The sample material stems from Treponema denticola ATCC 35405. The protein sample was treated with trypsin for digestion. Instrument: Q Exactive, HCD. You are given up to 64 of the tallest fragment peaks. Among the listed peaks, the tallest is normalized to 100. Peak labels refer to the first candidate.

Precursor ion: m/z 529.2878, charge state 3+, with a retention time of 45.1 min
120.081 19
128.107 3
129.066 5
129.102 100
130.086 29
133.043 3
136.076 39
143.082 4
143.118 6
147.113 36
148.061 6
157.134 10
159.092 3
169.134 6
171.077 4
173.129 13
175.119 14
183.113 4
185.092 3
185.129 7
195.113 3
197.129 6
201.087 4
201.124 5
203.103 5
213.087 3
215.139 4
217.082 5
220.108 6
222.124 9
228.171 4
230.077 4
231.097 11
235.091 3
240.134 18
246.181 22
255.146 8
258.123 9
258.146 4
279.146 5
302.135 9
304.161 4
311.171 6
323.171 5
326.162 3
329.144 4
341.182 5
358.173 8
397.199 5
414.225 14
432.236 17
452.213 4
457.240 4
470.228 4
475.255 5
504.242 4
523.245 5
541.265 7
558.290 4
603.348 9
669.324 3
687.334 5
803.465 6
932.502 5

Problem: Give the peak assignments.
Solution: y1 at 147.11, y2 at 246.18, y4 at 475.26, y5 at 603.35, y7 at 803.47, y8 at 932.50, b2 at 240.13, b3 at 341.18, b4 at 470.23, b5 at 541.27, y1-18 at 129.10, y1-17 at 130.09, y2-18 at 228.17, y4-18 at 457.24, b2-18 at 222.12, b3-18 at 323.17, b4-18 at 452.21, b5-18 at 523.25, int. TEA at 302.14, int. NDV at 329.14, int. KND at 358.17

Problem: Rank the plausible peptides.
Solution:
1) [-17.0265]-QKTEAIESIKNDVK - very high, 99%

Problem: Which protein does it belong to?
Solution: Large ribosomal subunit protein uL10 (rplJ, Q73JJ5), residues 11 to 24.

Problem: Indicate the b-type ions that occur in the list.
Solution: b2, b3, b4 and b5.

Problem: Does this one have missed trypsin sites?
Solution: 2, C-terminal to K2 and K10.

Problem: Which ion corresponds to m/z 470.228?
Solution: You are looking at b4 at m/z 470.228, which corresponds to the first 4 residues (QKTE), charge 1+.